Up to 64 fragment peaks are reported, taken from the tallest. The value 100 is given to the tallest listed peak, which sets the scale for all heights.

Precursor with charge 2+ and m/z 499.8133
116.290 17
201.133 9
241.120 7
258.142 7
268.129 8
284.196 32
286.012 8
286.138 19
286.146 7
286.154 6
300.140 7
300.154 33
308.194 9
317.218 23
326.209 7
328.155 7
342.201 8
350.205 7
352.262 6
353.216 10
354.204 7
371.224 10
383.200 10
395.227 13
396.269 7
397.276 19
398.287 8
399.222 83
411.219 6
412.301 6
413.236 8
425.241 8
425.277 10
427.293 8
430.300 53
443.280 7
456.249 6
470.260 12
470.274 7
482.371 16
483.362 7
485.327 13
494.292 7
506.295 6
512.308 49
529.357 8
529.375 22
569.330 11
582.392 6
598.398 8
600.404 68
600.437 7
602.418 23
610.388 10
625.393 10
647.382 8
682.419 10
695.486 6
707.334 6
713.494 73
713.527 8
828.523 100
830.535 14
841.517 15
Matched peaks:
317.218: y3+
430.300: y4+
529.375: y5+
600.404: y6+
713.494: y7+
828.523: y8+
286.138: b2+
399.222: b3+
470.260: b4+
569.330: b5+
682.419: b6+
268.129: b2-H2O+
258.142: a2+
371.224: a3+
284.196: internal LAV
300.154: internal DLA
Shortlist:
* (+57.02)-IDLAVLLGK, probability 0.75
Neutral mass: 997.612 Da

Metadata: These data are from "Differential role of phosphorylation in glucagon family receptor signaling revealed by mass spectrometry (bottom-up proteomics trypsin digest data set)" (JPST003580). Organism: Homo sapiens. Sample details: strain: FreeStyle 293-F; material: cells; treatment: biotinylated GCGR antagonist; dose: 1 µM; time: 10 min. Protein cleavage by trypsin.